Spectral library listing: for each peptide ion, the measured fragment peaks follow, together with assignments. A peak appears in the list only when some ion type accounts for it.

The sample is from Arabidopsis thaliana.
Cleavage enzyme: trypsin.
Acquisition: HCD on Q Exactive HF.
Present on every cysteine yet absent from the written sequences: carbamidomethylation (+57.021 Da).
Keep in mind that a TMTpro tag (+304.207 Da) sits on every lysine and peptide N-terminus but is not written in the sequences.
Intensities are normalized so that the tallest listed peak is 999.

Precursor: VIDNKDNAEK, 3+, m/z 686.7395
305.214 722 cleaved tag
376.288 394 a1
404.283 999 b1
451.320 706 y1
517.367 263 b2
580.363 245 y2
632.393 581 b3
647.386 242 b6++
651.401 206 y3
713.912 188 y7++
746.437 102 b4
765.443 403 y4
827.964 98 y9++
880.471 182 y5
Estimated confidence: high

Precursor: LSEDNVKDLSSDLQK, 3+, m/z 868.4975
305.214 696 cleaved tag
390.303 235 a1
418.298 678 b1
451.320 999 y1
579.379 386 y2
634.373 150 b3
692.462 672 y3
697.910 145 b7++
749.399 548 b4
755.424 693 b8++
807.489 151 y4
811.966 150 b9++
863.439 358 b5
894.521 271 y5
928.043 136 y11++
956.511 451 b12++
962.510 306 b6
981.553 394 y6
1093.588 136 y14++
1094.637 406 y7
1209.664 212 y8
Estimated confidence: high

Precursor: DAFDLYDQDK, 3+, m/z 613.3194
101.071 34 Imm-Q
120.081 267 Imm-F
136.076 999 Imm-Y
244.093 48 internal-DQ
279.097 51 internal-YD
305.214 96 cleaved tag
338.701 41 y3-H2O++
420.241 116 b1
451.319 439 y1
491.278 183 b2
566.346 245 y2
638.345 94 b3
677.379 94 y3-NH3
694.406 47 y3
753.373 896 b4
809.432 95 y4
838.461 38 a5
866.456 216 b5
Estimated confidence: high